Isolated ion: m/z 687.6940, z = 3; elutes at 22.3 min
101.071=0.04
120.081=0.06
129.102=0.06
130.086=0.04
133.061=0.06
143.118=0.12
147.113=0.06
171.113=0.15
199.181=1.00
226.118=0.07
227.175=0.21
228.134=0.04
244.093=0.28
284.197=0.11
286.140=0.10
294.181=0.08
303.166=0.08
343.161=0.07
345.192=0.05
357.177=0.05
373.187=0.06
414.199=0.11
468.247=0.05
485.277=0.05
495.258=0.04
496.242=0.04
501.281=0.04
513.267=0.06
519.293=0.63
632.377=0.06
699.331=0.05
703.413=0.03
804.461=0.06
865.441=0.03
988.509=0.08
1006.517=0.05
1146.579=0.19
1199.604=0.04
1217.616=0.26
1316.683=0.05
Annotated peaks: 101.071 = imm(Q); 120.081 = imm(F); 129.102 = y1-H2O; 130.086 = y1-NH3; 143.118 = a1; 147.113 = y1; 171.113 = b1; 226.118 = internal-PGA; 228.134 = internal-VAG; 284.197 = b2; 286.140 = internal-GLD; 294.181 = y2; 343.161 = internal-DQV; 357.177 = internal-LDQ; 373.187 = internal-PGAF; 414.199 = internal-GLDQ; 519.293 = y5; 632.377 = y6; 703.413 = y7; 804.461 = y8; 988.509 = y10-H2O; 1006.517 = y10
Proposed peptide: (cam)-IIGLDQVAGMSDTALPGAFK, 0.20 / IIGLDQVAGM(cam)SDTALPGAFK, 0.10 / IIGLD(cam)QVAGMSDTALPGAFK, 0.05
Measured neutral mass: 2060.060 Da

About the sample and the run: Cleaved with trypsin. Spectra from Q Exactive HF, fragmentation method HCD.